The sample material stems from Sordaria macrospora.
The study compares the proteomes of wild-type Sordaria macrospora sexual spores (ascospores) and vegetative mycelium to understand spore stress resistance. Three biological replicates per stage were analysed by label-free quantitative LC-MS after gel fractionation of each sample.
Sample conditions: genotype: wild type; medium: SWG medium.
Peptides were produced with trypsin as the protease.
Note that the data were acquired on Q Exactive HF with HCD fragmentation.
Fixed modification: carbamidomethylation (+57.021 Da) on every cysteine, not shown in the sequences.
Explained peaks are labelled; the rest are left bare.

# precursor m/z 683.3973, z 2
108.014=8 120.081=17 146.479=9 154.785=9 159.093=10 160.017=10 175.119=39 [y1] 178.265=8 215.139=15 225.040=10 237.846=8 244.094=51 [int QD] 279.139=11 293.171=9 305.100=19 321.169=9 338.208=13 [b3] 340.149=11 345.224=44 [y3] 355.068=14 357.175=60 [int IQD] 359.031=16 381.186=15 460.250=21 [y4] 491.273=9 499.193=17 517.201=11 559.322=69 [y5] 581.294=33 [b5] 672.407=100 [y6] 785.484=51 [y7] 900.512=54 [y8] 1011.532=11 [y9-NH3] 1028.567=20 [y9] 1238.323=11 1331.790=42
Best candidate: (-17.03)-QLIQDIIVDAVR
Confidence: strong
Lower-ranked matches: none in contention
Modified residues: cyclisation to pyroglutamate on the N-terminus
Theoretical neutral mass: 1364.7664 Da
Bonds covered: 8 of 11
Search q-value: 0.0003